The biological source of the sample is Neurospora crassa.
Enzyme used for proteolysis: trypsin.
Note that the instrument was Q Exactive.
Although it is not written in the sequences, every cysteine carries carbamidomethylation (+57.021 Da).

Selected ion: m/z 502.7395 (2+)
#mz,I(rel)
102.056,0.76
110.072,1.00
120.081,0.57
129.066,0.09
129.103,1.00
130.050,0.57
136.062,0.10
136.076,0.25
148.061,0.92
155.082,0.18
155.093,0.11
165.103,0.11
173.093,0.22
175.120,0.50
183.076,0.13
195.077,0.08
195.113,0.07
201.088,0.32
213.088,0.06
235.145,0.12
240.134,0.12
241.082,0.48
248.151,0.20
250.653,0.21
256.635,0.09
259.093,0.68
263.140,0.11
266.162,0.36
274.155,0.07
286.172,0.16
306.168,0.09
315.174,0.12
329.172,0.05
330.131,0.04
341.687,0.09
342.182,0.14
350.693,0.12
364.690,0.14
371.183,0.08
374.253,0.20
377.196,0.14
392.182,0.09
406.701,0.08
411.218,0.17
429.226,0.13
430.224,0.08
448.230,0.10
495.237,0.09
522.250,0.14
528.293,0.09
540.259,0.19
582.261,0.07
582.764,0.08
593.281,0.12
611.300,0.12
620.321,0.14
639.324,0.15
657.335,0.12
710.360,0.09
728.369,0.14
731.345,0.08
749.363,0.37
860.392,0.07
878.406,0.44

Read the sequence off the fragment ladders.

The precursor m/z of 502.7395 at charge 2+ translates to a neutral mass of 1003.464 Da.

b ladder, read from the N-terminal end, beginning with a proton (1.007):
b2 266.162: +265.155 = possibly H + K
b3 429.226: +163.064 = Y
b4 528.293: +99.067 = V
b5 657.335: +129.042 = E
b6 728.369: +71.034 = A
MH+ less water exceeds the last b ion by 258.09, corresponding to possibly E + E

Combined: [265.155 Da]YVEA[258.09 Da]. These steps give only the mass of each gap.

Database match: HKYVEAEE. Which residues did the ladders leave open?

265.155: HK, 265.154 by calculation
258.09: EE, 258.085 by calculation
Peptide mass: 1003.461 Da (calculated).

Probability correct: 0.99
Fragment ions:
- imm. H, 110.072
- y1, 148.061
- imm. E, 102.056
- y2-H2O, 259.093
- y1-H2O, 130.050
- b2, 266.162
- imm. Y, 136.076
- b2-H2O, 248.151
- b3-H2O, 411.218
- b5-H2O, 639.324
- b6++, 364.690
- b6, 728.369
- b3, 429.226
- b5, 657.335
- b4, 528.293
- internal YVE, 392.182
- b6-H2O, 710.360
- b5++, 329.172
- y3-H2O, 330.131